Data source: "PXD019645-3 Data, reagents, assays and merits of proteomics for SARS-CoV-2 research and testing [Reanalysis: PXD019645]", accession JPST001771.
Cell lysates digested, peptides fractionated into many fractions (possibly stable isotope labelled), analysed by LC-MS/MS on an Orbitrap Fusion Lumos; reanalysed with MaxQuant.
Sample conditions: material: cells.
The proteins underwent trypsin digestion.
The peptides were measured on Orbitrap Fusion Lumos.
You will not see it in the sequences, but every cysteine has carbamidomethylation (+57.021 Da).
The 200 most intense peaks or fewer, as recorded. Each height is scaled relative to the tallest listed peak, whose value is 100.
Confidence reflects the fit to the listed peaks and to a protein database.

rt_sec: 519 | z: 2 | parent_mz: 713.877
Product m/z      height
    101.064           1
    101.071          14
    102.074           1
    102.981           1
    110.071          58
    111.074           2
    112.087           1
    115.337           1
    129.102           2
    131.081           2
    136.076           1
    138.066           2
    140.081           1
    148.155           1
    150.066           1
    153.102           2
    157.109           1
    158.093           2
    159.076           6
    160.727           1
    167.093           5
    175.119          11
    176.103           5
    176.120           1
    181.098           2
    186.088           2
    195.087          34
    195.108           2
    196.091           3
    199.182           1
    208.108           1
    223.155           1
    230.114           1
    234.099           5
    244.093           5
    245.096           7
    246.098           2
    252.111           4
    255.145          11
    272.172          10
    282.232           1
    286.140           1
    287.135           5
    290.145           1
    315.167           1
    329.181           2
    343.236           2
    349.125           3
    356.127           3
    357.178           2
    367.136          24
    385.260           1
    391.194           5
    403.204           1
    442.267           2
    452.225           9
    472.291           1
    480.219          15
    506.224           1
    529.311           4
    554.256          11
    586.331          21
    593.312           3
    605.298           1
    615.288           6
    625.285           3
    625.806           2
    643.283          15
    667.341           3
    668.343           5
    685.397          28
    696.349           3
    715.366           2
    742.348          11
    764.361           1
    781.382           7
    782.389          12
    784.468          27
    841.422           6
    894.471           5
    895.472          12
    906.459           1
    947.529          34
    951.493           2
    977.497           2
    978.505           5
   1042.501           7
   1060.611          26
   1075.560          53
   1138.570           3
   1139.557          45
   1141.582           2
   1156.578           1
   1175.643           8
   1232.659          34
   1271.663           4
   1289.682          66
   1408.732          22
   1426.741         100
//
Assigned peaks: 1426.741 is p+, 1289.682 is y13+, 110.071 is imm. H, 947.529 is y9+, 1232.659 is y12+, 195.087 is b2+, 685.397 is y7+, 784.468 is y8+, 1060.611 is y10+, 367.136 is b4+, 586.331 is y6+, 643.283 is b6+, 480.219 is b5+, 255.145 is y2-NH3+, 742.348 is b7+, 175.119 is y1+, 272.172 is y2+, 452.225 is a5+, 1175.643 is y11+, 1042.501 is b11+, 615.288 is a6+, 841.422 is b8+, 167.093 is a2+, 234.099 is b3-H2O+, 252.111 is b3+, 529.311 is y5+, 1271.663 is y13-H2O+, 196.091 is b2+ 13C, 349.125 is b4-H2O+, 111.074 is imm. H 13C, 158.093 is y1-NH3+, 176.120 is y1+ 13C, 385.260 is y3+, 315.167 is internal GGSI, 112.087 is imm. R-NH3, 472.291 is y4+, 286.140 is internal GDL, 157.109 is y1-H2O+, 136.076 is imm. Y
Proposed peptides:
1. HGGDLYVVGGSIPR | 99%
Formula: C63H99N19O19 | Backbone bonds with an ion: 13 of 13 | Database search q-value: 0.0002 | Precursor neutral mass: 1425.739 Da